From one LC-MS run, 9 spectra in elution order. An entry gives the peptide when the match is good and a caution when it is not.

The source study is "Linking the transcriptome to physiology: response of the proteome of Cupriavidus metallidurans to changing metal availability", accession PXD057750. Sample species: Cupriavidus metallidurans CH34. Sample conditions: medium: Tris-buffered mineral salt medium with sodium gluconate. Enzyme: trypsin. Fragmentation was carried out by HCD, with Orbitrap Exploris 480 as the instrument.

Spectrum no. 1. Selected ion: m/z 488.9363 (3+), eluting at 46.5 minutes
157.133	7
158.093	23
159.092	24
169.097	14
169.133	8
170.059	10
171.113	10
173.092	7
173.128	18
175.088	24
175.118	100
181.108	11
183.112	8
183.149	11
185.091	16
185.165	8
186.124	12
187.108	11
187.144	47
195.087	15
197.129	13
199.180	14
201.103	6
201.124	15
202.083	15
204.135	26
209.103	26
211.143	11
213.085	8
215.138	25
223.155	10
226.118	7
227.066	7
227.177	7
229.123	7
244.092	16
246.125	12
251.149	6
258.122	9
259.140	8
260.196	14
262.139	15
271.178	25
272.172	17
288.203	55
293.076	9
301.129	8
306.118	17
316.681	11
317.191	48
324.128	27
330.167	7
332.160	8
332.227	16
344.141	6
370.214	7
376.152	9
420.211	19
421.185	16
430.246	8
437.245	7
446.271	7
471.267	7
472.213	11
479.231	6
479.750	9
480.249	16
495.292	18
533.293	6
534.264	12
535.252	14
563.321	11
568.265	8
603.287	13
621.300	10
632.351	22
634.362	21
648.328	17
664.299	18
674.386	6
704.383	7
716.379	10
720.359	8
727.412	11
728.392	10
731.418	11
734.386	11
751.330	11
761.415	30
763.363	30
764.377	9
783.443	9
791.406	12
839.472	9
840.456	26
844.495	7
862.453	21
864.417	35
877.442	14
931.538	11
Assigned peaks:
181.108 → a2
186.124 → y1-18
187.108 → y1-17
204.135 → y1
209.103 → b2
306.118 → b3-18
316.681 → y4^2
324.128 → b3
332.227 → y2
421.185 → b4
495.292 → y3
534.264 → b5
603.287 → b6-18
621.300 → b6
632.351 → y4
716.379 → b7-18
731.418 → y5
734.386 → b7
844.495 → y6
931.538 → y7
Sequence: HADPLSLVHYKK[+57.0215] (moderate); alternatively HADPLSLVHYK[+57.0215]K (very low)

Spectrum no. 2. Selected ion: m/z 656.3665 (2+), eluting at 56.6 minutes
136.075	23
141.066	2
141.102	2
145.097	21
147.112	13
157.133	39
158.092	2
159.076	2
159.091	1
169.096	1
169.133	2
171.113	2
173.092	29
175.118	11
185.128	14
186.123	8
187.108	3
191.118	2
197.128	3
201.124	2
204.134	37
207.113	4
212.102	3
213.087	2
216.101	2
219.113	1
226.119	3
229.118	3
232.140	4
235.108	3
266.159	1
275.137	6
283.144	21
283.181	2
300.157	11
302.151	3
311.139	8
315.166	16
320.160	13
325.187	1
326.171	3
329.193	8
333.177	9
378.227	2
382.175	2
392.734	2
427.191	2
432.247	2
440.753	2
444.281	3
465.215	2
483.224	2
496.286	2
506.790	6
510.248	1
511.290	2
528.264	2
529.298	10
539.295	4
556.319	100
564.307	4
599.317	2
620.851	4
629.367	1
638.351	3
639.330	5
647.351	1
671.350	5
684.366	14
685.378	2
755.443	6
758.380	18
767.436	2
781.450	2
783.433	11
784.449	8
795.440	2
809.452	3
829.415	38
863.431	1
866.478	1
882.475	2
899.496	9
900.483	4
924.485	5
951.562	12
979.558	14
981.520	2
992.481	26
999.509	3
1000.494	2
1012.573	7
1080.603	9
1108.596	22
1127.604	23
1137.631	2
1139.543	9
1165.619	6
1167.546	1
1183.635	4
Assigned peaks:
147.112 → y1
157.133 → a2
185.128 → b2
186.123 → y2-18
187.108 → y2-17
204.134 → y2
300.157 → b3
315.166 → y3-18
326.171 → PVE internal
333.177 → y3
392.734 → y7^2
432.247 → y4
440.753 → b8^2
506.790 → y9^2
510.248 → b5-18
511.290 → y5-18
528.264 → b5
529.298 → y5
564.307 → y10^2
620.851 → y11^2
684.366 → b6
755.443 → a7
767.436 → y7-17
783.433 → b7
882.475 → y8-17
899.496 → y8
951.562 → a9
979.558 → b9
1012.573 → y9
1080.603 → a10
1108.596 → b10
1127.604 → y10
1137.631 → a11
1165.619 → b11
Sequence: ALDIDRVPVEGK (very high)

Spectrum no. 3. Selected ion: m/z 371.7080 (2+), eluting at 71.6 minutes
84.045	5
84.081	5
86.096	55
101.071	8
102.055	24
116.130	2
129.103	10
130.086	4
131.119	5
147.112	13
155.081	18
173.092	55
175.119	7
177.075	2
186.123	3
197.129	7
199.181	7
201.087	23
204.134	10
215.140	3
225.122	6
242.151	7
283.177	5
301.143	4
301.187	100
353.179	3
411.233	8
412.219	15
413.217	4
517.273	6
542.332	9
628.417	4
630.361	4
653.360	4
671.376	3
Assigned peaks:
84.045 → E-18 immonium
84.081 → K-17 immonium
86.096 → L/I immonium
101.071 → Q immonium
102.055 → E immonium
129.103 → y1-18
130.086 → y1-17
147.112 → y1
155.081 → PG internal
173.092 → a2
186.123 → y2-18
201.087 → b2
204.134 → y2
242.151 → IQ internal
283.177 → y3-18
301.187 → y3
411.233 → y4-18
412.219 → y4-17
542.332 → y5
653.360 → y6-18
671.376 → y6
Sequence: AEIQPGK (very high)

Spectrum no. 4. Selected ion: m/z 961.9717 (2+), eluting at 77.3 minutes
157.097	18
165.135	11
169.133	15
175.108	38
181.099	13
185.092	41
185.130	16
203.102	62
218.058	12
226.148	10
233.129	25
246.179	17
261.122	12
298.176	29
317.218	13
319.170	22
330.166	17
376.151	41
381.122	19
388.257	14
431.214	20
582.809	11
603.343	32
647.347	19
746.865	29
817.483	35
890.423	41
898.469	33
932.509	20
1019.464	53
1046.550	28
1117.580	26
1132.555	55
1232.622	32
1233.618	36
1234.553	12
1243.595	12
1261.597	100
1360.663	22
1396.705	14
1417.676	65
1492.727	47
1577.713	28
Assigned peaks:
175.108 → a2
185.092 → b2-18
203.102 → b2
246.179 → y2
298.176 → b3-18
317.218 → y3
330.166 → TLD internal
376.151 → DPY internal
388.257 → y4
431.214 → b4
603.343 → y6
746.865 → y14^2
817.483 → y8
932.509 → y9
1046.550 → y10
1117.580 → y11
1232.622 → y12
1233.618 → y12 isotope
1492.727 → y14
Sequence: TTLDPYDANDTLSQAAVK (very high)

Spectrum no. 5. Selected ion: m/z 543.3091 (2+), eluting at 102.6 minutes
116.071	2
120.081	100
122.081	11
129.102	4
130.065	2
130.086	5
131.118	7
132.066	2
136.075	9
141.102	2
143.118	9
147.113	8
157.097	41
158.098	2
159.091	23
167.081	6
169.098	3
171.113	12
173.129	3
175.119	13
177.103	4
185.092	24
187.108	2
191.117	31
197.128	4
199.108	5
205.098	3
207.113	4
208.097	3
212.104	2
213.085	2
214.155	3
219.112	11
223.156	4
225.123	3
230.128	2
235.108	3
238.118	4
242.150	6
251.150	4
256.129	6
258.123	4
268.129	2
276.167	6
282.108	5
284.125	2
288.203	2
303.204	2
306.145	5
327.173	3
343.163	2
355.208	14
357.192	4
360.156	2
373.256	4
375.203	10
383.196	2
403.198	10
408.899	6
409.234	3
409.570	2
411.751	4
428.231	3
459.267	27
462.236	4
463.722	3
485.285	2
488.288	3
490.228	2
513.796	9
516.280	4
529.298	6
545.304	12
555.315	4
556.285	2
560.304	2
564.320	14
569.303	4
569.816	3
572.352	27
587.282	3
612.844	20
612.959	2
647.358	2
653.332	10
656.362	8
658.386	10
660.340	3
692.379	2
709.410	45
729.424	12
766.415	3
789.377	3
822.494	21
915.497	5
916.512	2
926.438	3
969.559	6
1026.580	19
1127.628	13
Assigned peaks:
143.118 → a2
159.091 → W immonium
171.113 → b2
175.119 → y1
357.192 → b3
373.256 → y3
428.231 → b4
488.288 → y4
545.304 → y5
658.386 → y6
729.424 → y7
915.497 → y8
Sequence: GIWAIGDVVR (high)

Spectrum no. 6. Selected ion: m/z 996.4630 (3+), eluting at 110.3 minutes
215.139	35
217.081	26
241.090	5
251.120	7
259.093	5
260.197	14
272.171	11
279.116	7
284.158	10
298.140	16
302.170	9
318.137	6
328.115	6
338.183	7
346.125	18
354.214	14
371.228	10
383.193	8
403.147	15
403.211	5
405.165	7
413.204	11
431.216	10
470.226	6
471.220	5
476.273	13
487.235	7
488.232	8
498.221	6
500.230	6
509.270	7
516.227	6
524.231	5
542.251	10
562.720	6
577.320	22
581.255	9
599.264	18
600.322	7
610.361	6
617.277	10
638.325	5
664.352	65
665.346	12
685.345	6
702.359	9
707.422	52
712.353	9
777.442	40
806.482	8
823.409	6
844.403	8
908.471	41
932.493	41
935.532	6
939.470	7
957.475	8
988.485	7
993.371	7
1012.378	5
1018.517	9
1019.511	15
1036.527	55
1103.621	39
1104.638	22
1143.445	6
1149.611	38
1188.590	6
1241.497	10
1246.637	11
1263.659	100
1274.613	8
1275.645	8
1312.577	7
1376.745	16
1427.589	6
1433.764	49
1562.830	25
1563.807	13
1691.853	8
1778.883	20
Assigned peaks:
272.171 → y2
354.214 → y6^2
562.720 → b9-18^2
610.361 → y5
665.346 → y13-17^2
707.422 → y6
806.482 → y7
935.532 → y8
993.371 → b8-18
1103.621 → y10
1241.497 → b10
1274.613 → y23^2
Sequence: HTNSC[+57.0215]YFTMVAVDDN[+0.9840]GAPAEVPPLQPR (moderate); alternatively HTNSC[+57.0215]YFTMVAVDDNGAPAEVPPLQPR picked at isotope +1 (very low); alternatively HTN[+0.9840]SC[+57.0215]YFTMVAVDDNGAPAEVPPLQPR (very low)

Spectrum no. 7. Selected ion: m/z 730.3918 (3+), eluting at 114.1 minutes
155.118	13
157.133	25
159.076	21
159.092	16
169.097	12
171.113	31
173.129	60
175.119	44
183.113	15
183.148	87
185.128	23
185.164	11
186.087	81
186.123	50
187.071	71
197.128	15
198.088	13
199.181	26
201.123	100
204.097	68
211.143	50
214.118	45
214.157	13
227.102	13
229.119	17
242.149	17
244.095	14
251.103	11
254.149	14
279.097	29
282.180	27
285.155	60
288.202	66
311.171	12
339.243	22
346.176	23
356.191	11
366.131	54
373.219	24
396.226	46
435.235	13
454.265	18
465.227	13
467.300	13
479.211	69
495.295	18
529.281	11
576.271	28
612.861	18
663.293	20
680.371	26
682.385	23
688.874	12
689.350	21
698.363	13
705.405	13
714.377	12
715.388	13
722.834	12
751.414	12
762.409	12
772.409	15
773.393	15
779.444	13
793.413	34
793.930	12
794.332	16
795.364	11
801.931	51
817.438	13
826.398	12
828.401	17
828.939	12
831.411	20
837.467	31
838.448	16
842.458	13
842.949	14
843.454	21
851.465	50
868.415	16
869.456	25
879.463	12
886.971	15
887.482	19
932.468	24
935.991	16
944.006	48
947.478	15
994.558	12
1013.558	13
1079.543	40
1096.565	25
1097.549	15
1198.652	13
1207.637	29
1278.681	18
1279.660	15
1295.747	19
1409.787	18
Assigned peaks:
173.129 → a2
183.113 → b2-18
186.087 → y2-18
187.071 → y2-17
201.123 → b2
204.097 → y2
282.180 → PIA internal
285.155 → y3-18
346.176 → b3-18
356.191 → ANVA internal
366.131 → SYD internal
396.226 → PIAN internal
454.265 → DPIK internal
479.211 → b4
495.295 → PIANV internal
576.271 → b5
689.350 → b6
772.409 → y8
793.413 → b14-17^2
801.931 → b14^2
817.438 → b7
842.458 → b15-18^2
842.949 → b15-17^2
843.454 → b15-17^2 isotope
851.465 → b15^2
886.971 → b16^2
932.468 → b8
944.006 → b17^2
1079.543 → b9
1207.637 → b10
Sequence: LSYDPIKDFKPIANVANVAN (very high)

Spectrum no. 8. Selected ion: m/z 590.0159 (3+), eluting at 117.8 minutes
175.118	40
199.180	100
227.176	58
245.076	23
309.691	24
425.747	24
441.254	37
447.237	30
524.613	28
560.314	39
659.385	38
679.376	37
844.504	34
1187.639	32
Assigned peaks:
175.118 → y1
199.180 → a2
227.176 → b2
245.076 → DE internal
447.237 → y5
560.314 → y6
659.385 → y7
679.376 → y13^2
844.504 → y8
1187.639 → y11
Sequence: LLLAGLDEVK[+57.0215]VLSAGGR (moderate)

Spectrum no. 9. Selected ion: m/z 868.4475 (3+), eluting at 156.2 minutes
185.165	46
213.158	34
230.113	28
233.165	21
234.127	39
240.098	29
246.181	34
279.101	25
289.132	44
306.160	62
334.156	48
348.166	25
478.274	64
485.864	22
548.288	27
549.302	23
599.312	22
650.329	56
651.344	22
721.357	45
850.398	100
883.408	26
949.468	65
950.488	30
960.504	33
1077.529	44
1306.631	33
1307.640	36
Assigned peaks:
185.165 → a2
213.158 → b2
230.113 → TQ internal
348.166 → y2-17
478.274 → y3
650.329 → y5
721.357 → y6
850.398 → y7
949.468 → y8
1077.529 → y9
1306.631 → y11
1307.640 → y11 isotope
Sequence: IVDNATGEVLTALTQQVEAGDIW[+3.9949]R (low)